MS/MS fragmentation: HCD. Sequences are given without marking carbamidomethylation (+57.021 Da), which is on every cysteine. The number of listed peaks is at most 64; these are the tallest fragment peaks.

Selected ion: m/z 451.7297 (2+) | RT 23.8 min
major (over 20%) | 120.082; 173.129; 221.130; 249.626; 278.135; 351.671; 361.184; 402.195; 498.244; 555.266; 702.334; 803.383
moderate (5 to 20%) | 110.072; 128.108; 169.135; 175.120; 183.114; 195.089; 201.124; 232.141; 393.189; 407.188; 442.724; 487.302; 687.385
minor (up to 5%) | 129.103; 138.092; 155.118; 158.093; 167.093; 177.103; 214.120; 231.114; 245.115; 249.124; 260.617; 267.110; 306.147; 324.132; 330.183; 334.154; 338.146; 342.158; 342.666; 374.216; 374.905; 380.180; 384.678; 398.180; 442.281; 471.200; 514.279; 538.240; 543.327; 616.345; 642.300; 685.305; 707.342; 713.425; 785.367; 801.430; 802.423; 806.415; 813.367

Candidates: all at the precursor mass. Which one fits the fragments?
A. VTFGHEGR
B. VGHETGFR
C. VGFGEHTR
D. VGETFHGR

VTFGHEGR (A).

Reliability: 99%
Ions assigned:
175.12 → y1 +R
232.14 → y2 +G
361.18 → y3 +E
498.24 → y4 +H
249.63 → y4^2
555.27 → y5 +G
278.14 → y5^2
702.33 → y6 +F
351.67 → y6^2
803.38 → y7 +T
402.20 → y7^2
201.12 → b2 +VT
158.09 → y1-NH3
538.24 → y5-NH3
685.31 → y6-NH3
342.67 → y6-H2O^2
785.37 → y7-H2O
393.19 → y7-H2O^2
183.11 → b2-H2O
330.18 → b3-H2O
173.13 → a2
442.72 → prec-H2O^2
167.09 → int(GH-CO)
195.09 → int(GH)
221.13 → int(TF-CO)
231.11 → int(TF-H2O)
249.12 → int(TF)
267.11 → int(HE)
306.15 → int(TFG)
324.13 → int(GHE)
342.16 → int(FGH)
471.20 → int(FGHE)
110.07 → imm(H)
120.08 → imm(F)